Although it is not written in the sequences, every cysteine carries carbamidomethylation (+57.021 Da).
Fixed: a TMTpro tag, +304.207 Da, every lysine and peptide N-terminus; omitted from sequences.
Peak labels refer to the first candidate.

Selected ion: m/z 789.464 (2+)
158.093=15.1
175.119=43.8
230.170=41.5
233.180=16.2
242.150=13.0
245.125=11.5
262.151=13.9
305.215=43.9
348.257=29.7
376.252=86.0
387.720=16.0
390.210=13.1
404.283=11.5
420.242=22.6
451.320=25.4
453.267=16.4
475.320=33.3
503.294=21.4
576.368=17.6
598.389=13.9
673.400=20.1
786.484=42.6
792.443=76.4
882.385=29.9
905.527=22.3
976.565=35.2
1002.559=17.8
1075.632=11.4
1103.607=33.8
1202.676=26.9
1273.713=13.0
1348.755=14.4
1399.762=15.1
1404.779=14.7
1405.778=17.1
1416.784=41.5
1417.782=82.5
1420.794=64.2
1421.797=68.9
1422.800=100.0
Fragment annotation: {"y1+": 175.119, "y2+": 262.151, "y3+": 390.210, "y4+": 503.294, "y6+": 673.400, "y7+": 786.484, "y9+": 1002.559, "y10+": 1103.607, "y11+": 1202.676, "b1+": 376.252, "b2+": 475.320, "b3+": 576.368, "b5+": 792.443, "b6+": 905.527, "b7+": 976.565, "b8+": 1075.632, "y1-NH3+": 158.093, "y2-NH3+": 245.125, "a1+": 348.257, "LQ internal": 242.150, "intact tag": 305.215}
Assignment: AVTSEIAVLQSR
Confidence: 99%
Other possibilities: none
Monoisotopic mass: 1576.9109 Da
Matched intensity: 50%
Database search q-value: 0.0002
Source protein: Dolichyl-diphosphooligosaccharide--protein glycosyltransferase subunit 1 (Rpn1, P07153)
Position in protein: 523-534
Neutral mass: 1576.913 Da

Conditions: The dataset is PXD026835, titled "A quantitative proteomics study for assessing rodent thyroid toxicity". Sample organism: Rattus norvegicus. Protease: trypsin. Fragmentation was carried out by HCD, with Q Exactive HF as the instrument.